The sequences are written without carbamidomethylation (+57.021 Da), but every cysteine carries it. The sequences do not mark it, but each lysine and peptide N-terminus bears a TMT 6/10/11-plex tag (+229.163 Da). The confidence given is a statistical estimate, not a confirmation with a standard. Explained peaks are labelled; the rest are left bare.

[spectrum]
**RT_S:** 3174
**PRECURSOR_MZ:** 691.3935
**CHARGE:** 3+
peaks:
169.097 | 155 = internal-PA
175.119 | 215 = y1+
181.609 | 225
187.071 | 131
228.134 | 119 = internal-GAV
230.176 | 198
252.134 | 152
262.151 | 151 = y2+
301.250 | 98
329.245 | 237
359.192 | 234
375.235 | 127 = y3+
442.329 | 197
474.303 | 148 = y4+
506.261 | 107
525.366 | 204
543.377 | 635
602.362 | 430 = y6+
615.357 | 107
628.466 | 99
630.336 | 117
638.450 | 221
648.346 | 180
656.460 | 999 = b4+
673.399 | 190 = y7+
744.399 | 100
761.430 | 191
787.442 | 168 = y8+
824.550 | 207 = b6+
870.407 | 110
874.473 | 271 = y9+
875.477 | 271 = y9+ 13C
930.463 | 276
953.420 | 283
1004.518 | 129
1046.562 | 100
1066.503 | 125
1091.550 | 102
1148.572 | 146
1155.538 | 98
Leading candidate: VLTLPATGSESNAGAVISR
P(correct): 99%
Formula: C86[13C]4H155N24[15N]O30; Monoisotopic mass: 2071.1476 Da; Precursor error: +5.3 ppm; Intensity explained: 42%; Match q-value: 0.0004; Protein match: NADPH-dependent aldehyde reductase YqhD (yqhD, Q46856); Taxon: Escherichia coli; Precursor neutral mass: 2071.159 Da; Specificity: one end was not made by the enzyme

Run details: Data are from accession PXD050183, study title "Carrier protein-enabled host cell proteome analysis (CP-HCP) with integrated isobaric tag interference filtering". The sample was taken from Escherichia coli. Sample conditions: strain: DH5-alpha; material: cell lysate digest; medium: LB broth. Digestion protease: trypsin. MS/MS on Orbitrap Fusion, fragmentation by HCD.